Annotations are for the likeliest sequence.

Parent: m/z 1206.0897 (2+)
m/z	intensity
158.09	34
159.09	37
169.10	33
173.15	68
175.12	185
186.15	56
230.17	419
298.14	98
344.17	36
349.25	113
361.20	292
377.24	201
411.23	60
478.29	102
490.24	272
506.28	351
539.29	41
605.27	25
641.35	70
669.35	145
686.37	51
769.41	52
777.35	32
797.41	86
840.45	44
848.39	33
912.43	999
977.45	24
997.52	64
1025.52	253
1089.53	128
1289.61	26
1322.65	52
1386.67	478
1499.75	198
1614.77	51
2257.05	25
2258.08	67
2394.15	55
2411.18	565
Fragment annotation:
158.09 y(1)-NH3
159.09 imm(W)
169.10 PA internal
175.12 y(1)
230.17 cleaved tag
298.14 PAE internal
344.17 y(2)-NH3
349.25 a(1)
361.20 y(2)
377.24 b(1)
411.23 IPAE internal
478.29 a(2)
490.24 y(3)
506.28 b(2)
539.29 PAELQ internal
605.27 y(4)
641.35 a(3)
669.35 b(3)
769.41 a(4)
777.35 y(6)
797.41 b(4)
848.39 y(7)
912.43 b(5)
997.52 a(6)
1025.52 b(6)
1089.53 y(9)
1289.61 y(11)
1322.65 b(9)
1386.67 y(12)
1499.75 y(13)
1614.77 y(14)
2411.18 p
Hits: {"(+229.16)-FEYQDIPAELQATADEWR": "firm"}
Mods: a TMT 6/10/11-plex tag on the N-terminus
Backbone bonds with an ion: 14 of 17
Protein match: Elongation factor G (fusA, Q0K611)
Position in protein: 202-219
Taxon: Cupriavidus necator
Precursor neutral mass: 2410.165 Da

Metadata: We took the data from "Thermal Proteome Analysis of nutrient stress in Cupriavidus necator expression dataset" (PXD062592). Sample source (organism): Cupriavidus necator H16. Conditions of this sample: strain: H16; material: cells. The proteins had been digested by trypsin. Data were collected on Q Exactive. Fragments with a clear isotope pattern were recalculated as singly charged ions.